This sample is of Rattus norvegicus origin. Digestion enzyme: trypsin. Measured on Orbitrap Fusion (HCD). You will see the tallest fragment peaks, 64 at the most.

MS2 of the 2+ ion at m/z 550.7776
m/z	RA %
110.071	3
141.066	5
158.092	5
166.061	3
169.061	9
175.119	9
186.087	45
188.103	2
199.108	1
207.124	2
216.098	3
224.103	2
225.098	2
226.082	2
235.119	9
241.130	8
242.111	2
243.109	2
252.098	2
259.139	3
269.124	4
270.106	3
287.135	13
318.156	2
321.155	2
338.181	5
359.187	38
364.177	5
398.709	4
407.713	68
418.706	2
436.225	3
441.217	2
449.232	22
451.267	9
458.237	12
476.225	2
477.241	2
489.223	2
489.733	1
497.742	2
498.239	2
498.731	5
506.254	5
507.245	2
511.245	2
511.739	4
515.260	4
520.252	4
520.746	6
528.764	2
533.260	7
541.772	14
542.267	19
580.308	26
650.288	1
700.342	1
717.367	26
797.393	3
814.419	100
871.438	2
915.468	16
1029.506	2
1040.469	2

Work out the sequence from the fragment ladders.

The neutral mass calculated from the precursor m/z 550.7776 and charge 2+ is 1099.541 Da.

y series, read from the C-terminus, starting from water plus a proton (19.018):
y1 175.119: +156.101 = R
y2 338.181: +163.062 = Y
y3 451.267: +113.086 = L/I
y4 580.308: +129.041 = E
y5 717.367: +137.059 = H
y6 814.419: +97.052 = P
y7 915.468: +101.049 = T
y8 1029.506: +114.038 = N
The gap from the last y ion to the whole peptide (MH+) is 71.04, which corresponds to A

We read the b series from the N-terminus, starting from a proton (1.007):
b2 186.087: +185.080 = possibly A + N, or G + Q
b3 287.135: +101.048 = T
b? 650.288: +363.153 = an open gap
Last b ion to MH+ minus water: 432.25 = an open gap

ANTPHELYR, calculated mass 1099.541 Da, is the peptide that was matched. These steps cannot tell L from I.

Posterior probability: 99%
Ions assigned: 110.071 -> imm(H) | 158.092 -> a2 | 169.061 -> b2-NH3 | 175.119 -> y1 | 186.087 -> b2 | 188.103 -> int. NT-CO | 199.108 -> int. TP | 207.124 -> int. PH-CO | 216.098 -> int. NT | 235.119 -> int. PH | 259.139 -> a3 | 269.124 -> b3-H2O | 270.106 -> b3-NH3 | 287.135 -> b3 | 321.155 -> y2-NH3 | 338.181 -> y2 | 359.187 -> y5^2+ | 398.709 -> y6-H2O^2+ | 407.713 -> y6^2+ | 449.232 -> y7-H2O^2+ | 451.267 -> y3 | 458.237 -> y7^2+ | 477.241 -> int. PHEL | 506.254 -> y8-H2O^2+ | 515.260 -> y8^2+ | 541.772 -> parent-H2O^2+ | 542.267 -> parent-NH3^2+ | 580.308 -> y4 | 650.288 -> b6 | 700.342 -> y5-NH3 | 717.367 -> y5 | 797.393 -> y6-NH3 | 814.419 -> y6 | 915.468 -> y7 | 1029.506 -> y8